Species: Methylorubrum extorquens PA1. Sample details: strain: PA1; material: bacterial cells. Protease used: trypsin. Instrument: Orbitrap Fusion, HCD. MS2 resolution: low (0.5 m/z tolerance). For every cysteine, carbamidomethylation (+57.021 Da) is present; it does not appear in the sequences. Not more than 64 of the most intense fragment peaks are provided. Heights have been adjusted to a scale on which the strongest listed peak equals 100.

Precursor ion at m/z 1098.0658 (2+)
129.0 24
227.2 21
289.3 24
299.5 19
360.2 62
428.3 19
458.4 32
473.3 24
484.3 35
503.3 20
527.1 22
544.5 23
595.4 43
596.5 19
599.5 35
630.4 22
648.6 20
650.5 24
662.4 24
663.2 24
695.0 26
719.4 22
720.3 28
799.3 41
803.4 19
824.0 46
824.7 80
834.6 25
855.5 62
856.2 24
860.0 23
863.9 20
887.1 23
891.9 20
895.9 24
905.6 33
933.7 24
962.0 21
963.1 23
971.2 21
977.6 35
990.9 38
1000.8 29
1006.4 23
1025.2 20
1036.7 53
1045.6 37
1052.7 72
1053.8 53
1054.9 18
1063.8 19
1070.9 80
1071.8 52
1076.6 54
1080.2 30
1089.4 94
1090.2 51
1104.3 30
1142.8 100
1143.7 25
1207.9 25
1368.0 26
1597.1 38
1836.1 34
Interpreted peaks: 289.3 is y3 | 360.2 is y4 | 473.3 is y5 | 544.5 is y6 | 1036.7 is y11 | 1207.9 is y13 | 1597.1 is y17 | 799.3 is y17^2+ | 855.5 is y18^2+ | 933.7 is y20^2+ | 599.5 is b6 | 1045.6 is b11 | 1836.1 is b19 | 1025.2 is b22^2+ | 458.4 is a5 | 1089.4 is precursor-18^2+
Peptide: LESGVICASAGNHAQGVALAAAK
ID confidence: 99%
Mods: only the fixed ones
Error: +0.3 ppm
Matched intensity: 29%
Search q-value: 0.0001
Source protein: L-threonine dehydratase (ilvA, A0A2N9AQA7)
Residues: 106-128
Species: Methylorubrum extorquens